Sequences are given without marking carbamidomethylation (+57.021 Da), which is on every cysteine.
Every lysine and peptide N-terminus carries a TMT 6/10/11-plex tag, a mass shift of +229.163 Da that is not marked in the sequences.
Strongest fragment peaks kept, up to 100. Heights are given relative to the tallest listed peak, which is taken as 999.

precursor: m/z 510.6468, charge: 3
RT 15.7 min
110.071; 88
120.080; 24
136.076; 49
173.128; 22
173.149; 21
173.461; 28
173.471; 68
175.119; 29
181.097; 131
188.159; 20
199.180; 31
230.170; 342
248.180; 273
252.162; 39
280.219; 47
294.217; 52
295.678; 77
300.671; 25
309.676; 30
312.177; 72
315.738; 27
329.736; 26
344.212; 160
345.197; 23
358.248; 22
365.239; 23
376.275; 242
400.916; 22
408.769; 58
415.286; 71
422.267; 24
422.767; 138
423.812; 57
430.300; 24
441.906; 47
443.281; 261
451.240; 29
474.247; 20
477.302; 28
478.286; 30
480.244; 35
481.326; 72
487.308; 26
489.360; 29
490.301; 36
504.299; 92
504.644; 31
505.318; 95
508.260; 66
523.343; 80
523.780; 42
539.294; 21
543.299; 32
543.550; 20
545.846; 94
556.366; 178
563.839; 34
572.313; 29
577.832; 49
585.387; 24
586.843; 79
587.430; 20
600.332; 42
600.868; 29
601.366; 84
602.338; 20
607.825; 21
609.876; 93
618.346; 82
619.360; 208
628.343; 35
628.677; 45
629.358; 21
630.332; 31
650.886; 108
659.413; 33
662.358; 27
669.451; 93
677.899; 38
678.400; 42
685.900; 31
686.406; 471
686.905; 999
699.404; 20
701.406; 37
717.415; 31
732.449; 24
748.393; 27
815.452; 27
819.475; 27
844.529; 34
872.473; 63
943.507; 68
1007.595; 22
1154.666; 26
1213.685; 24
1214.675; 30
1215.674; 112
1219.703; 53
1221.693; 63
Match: KAGEYFK - 0.99
Modified residues: only the fixed ones | Calculated mass: 1528.9222 Da | Error: -2.4 ppm | Cleavages seen: 6 of 6 | Species: Chaetomium thermophilum
What each peak is: 686.41 -> y3 | 230.17 -> tag ion | 376.28 -> y1 | 422.77 -> b4++ | 504.30 -> b5++ | 523.34 -> y2 | 943.51 -> y6 | 872.47 -> y5 | 294.22 -> b1++ | 577.83 -> b6++ | 136.08 -> imm Y | 844.53 -> b4 | 504.64 -> parent-H2O+++ | 815.45 -> y4 | 1154.67 -> b6 | 329.74 -> b2++ | 120.08 -> imm F | 1007.60 -> b5 | 358.25 -> b3++ | 587.43 -> b1

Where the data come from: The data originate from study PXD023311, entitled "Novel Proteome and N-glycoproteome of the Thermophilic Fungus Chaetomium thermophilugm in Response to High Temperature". In terms of species, the sample is from Thermochaetoides thermophila. Sample details: strain: CGMCC 3.17990; material: mycelium; medium: CCM medium; time: 3 days growth; temperature: 30, 50 and 55 °C mixed in one TMT set; fraction: 15. The protease used was trypsin. Peptides were fragmented with HCD and the spectra were recorded on Q Exactive Plus.